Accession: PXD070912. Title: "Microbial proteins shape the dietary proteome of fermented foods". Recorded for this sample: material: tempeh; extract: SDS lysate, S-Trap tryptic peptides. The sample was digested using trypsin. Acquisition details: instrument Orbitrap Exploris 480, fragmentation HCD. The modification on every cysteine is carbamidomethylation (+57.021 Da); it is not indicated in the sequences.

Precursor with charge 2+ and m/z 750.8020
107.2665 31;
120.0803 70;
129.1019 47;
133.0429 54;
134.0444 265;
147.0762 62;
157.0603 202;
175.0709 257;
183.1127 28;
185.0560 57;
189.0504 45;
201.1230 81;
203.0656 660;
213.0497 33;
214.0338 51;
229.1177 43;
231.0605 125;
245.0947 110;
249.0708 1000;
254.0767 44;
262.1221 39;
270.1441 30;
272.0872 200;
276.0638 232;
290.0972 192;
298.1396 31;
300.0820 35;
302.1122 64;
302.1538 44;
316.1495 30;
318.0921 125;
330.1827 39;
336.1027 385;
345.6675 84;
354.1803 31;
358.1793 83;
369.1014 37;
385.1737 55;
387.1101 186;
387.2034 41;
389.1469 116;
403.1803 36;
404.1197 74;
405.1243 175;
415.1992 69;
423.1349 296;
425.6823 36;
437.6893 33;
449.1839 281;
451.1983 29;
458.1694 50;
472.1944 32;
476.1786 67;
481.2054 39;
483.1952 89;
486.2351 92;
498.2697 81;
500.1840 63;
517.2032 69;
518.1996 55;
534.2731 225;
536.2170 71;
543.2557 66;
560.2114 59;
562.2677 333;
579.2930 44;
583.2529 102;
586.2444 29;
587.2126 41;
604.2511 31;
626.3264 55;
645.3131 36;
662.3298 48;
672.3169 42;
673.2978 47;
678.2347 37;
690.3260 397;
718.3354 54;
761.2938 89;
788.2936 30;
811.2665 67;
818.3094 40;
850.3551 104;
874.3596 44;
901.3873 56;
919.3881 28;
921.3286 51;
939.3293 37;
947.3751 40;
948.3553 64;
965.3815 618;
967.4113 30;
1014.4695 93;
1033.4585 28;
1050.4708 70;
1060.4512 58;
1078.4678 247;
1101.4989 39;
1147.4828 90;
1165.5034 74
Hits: {"FGPM[Oxidation]IQCDLSSDD": 0.99}
Modified residues: oxidation on M4 | Calculated monoisotopic mass: 1499.5908 Da | Mass error: -0.9 ppm | Share of listed intensity explained: 80% | Cleavages seen: 9 of 12 | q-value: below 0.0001 | Neutral mass: 1499.589 Da
Identified fragments:
134.04: y_1
249.07: y_2
336.10: y_3
423.13: y_4
536.22: y_5
939.33: y_8
449.18: b_4
562.27: b_5
690.33: b_6
850.36: b_7
965.38: b_8
1078.47: b_9
1165.50: b_10
231.06: y_2-H2O
318.09: y_3-H2O
405.12: y_4-H2O
921.33: y_8-H2O
498.27: b_5-CH4SO
626.33: b_6-CH4SO
672.32: b_6-H2O
673.30: b_6-NH3
901.39: b_8-CH4SO
947.38: b_8-H2O
948.36: b_8-NH3
1014.47: b_9-CH4SO
1060.45: b_9-H2O
1101.50: b_10-CH4SO
1147.48: b_10-H2O
534.27: a_5
662.33: a_6
1050.47: a_9
147.08: int(SS-CO)
157.06: int(SS-H2O)
175.07: int(SS)
183.11: int(LS-H2O)
185.06: int(SD-H2O)
201.12: int(LS)
203.07: int(SD)
229.12: int(DL)
245.09: int(PM[Oxidation])
272.09: int(SSD-H2O)
276.06: int(CD)
290.10: int(SSD)
298.14: int(DLS-H2O)
316.15: int(DLS)
358.18: int(PM[Oxidation]I)
389.15: int(CDL)
403.18: int(DLSS)
404.12: int(QCD)
415.20: int(GPM[Oxidation]I)
476.18: int(CDLS)
486.24: int(PM[Oxidation]IQ)
517.20: int(IQCD)
761.29: int(PM[Oxidation]IQCD)
120.08: immonium F
133.04: immonium C(cam)